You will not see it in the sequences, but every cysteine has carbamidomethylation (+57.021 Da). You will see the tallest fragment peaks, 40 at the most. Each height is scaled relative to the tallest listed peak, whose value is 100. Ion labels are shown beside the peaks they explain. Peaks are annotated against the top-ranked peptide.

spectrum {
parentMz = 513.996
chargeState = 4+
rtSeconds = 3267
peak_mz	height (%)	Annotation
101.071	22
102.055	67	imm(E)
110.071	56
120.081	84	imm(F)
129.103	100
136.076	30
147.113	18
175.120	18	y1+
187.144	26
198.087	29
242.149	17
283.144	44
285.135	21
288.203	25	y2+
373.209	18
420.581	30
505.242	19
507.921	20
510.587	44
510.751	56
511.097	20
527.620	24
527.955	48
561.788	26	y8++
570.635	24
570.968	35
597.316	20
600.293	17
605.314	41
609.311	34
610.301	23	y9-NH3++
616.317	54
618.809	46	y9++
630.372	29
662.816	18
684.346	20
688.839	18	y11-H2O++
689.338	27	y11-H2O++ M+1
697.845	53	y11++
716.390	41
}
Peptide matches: {"KSPCGEGTNTWDRFELR": "90%"}
Monoisotopic mass: 2051.9483 Da
Matched intensity: 28%
Stretches of unproven order: K1-E6, G7-T8, T10-E15

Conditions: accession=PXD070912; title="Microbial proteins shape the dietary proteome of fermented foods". Experimental condition: material: tempeh; extract: SDS lysate, S-Trap tryptic peptides. Digest: trypsin. Instrument and fragmentation method: Orbitrap Exploris 480, HCD.